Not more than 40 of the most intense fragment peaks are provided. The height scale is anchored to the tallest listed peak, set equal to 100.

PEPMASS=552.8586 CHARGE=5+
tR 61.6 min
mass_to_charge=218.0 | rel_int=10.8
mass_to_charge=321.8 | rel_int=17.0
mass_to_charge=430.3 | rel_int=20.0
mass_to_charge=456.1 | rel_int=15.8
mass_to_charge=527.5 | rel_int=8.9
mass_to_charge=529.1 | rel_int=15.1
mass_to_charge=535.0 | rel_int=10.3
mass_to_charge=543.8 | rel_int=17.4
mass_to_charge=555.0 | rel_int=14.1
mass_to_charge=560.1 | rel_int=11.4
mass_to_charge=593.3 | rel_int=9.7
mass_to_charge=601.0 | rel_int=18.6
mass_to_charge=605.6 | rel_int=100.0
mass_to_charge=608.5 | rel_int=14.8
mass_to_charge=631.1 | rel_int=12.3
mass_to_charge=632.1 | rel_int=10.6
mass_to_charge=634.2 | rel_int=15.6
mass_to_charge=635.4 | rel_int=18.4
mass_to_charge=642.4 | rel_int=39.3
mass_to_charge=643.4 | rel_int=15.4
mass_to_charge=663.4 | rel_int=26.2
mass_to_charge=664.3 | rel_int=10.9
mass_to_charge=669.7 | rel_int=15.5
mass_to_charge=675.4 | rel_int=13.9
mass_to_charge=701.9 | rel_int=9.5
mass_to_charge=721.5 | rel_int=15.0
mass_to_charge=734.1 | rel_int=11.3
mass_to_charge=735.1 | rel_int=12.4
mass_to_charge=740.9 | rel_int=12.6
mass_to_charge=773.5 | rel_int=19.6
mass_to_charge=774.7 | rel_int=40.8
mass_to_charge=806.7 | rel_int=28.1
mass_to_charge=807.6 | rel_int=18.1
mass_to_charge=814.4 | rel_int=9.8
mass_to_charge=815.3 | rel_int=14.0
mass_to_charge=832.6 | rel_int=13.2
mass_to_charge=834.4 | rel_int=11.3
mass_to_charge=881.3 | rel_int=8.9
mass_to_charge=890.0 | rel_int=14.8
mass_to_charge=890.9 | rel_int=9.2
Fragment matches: y5 (593.3), y13 2+ (740.9), b14 2+ (774.7), y15 2+ (834.4)
Best match: FC[+57.0215]IQAC[+57.0215]NEAGEGPLSQEYIFTTPK (prob. 60%); something else (prob. 40%)
Measured neutral mass: 2759.257 Da

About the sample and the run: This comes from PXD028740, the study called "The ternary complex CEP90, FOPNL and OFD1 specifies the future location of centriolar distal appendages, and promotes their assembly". The specimen is from Homo sapiens. Recorded for this sample: strain: HEK293 Flp-In T-REx; material: centrosome-nucleus complexes; extract: streptavidin pull-down (BioID). Enzyme: trypsin. The instrument was Orbitrap Fusion, and the fragmentation method was CID. MS2 resolution: low (0.5 m/z tolerance).